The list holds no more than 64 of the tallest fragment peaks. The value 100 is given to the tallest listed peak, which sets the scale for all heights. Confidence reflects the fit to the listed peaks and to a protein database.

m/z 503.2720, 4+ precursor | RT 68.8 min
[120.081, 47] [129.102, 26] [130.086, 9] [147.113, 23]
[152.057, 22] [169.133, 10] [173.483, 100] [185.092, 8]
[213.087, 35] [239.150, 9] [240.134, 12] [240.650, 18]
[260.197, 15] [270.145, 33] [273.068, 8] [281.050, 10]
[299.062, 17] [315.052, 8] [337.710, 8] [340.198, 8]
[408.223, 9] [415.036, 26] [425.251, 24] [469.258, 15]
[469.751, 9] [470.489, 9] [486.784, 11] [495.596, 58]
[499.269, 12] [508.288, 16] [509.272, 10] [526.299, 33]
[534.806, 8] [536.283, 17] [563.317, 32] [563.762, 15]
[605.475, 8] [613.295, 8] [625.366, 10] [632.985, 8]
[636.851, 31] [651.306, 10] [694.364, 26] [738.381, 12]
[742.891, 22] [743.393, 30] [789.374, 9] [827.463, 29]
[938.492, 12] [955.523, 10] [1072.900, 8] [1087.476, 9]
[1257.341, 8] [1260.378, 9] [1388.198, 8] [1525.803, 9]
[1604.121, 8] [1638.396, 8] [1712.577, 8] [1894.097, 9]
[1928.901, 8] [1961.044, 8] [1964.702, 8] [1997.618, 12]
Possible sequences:
1. KQPATPDFGLQTTHEVIK (99%)
Molecular formula: C90H144N24O28; Mass error: +0.3 ppm; Backbone bonds with an ion: 11 of 17; Organism: Chlamydomonas reinhardtii; Measured neutral mass: 2009.059 Da; Peptide ends: one end was not made by the enzyme; Residues the ladder does not order: K1-A4, H14-V16
Marked peaks: 120.081 is b2-H2O^2; 129.102 is y1-H2O; 130.086 is y1-NH3; 147.113 is y1; 185.092 is PD-CO internal; 213.087 is PD internal; 239.150 is b2-H2O; 240.134 is b2-NH3; 260.197 is y2; 270.145 is PAT internal; 408.223 is b4-NH3; 425.251 is b4; 469.258 is y8-H2O^2; 469.751 is y8-NH3^2; 495.596 is y13^3; 508.288 is b5-H2O; 509.272 is b5-NH3; 526.299 is b5; 534.806 is y9^2; 563.317 is y10^2; 625.366 is y5; 636.851 is y11^2; 694.364 is y12^2; 738.381 is b7; 742.891 is y13^2; 743.393 is y13^2 isotope; 827.463 is y7; 938.492 is y8-NH3; 955.523 is y8

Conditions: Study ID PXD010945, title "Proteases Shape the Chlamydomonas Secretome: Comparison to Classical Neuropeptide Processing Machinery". Source organism: Chlamydomonas reinhardtii. Sample details: material: soluble secretome of mating gametes; extract: SDS-PAGE gel slice, tryptic digest. The sample was digested using trypsin. Data were collected with HCD fragmentation on Orbitrap Fusion.